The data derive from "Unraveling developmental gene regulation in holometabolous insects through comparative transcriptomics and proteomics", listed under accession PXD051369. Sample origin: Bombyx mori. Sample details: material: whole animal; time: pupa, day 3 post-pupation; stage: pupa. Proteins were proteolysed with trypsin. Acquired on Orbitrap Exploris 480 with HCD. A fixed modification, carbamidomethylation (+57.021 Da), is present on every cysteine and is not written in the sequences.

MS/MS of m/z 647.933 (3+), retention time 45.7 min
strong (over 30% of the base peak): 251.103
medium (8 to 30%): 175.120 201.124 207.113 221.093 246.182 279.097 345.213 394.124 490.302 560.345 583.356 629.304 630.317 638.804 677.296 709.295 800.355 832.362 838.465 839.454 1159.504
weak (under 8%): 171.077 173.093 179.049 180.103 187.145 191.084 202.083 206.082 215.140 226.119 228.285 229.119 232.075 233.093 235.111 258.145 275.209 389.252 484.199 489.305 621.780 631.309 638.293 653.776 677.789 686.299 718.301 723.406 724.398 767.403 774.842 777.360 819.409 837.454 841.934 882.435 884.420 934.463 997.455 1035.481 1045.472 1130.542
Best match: DYDIEM(ox)NM(diox)DNYTNKK 90%
Modified residues: oxidation on M6 and dioxidation on M8
Intensity explained: 40%
Bonds covered: 11 of 14
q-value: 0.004
Observed mass: 1940.777 Da
What each peak is:
251.103 → a2
275.209 → y2
279.097 → b2
389.252 → y3
394.124 → b3
490.302 → y4
621.780 → y10-CH4SO(2+)
653.776 → y10(2+)
686.299 → y11-CH4SO(2+)
709.295 → y11-H2O(2+)
718.301 → y11(2+)
767.403 → y6
774.842 → y12(2+)
800.355 → y13-CH4SO(2+)
832.362 → y13(2+)
882.435 → y7
1045.472 → y8
1159.504 → y9